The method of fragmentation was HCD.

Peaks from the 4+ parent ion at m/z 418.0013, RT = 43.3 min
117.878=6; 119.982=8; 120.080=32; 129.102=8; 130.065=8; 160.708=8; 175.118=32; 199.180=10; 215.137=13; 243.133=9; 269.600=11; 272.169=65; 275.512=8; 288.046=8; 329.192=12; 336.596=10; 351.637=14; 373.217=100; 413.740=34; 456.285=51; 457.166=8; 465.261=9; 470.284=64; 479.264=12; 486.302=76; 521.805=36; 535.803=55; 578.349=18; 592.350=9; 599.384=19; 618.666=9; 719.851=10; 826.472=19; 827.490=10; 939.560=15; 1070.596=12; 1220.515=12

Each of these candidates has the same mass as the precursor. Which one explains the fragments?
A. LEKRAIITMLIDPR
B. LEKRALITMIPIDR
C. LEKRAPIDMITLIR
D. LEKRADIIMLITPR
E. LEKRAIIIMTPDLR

D fits best. A count of matched b and y ions gives 4 for A, 3 for B, 2 for C, 13 for D and 3 for E.

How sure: 99%
Matched peaks:
175.118 y1
215.137 a2
243.133 b2
272.169 y2
373.217 y3
413.740 b7^2+
470.284 b8^2+
486.302 y4
535.803 b9^2+
592.350 b10^2+
599.384 y5
826.472 b7
939.560 b8
1070.596 b9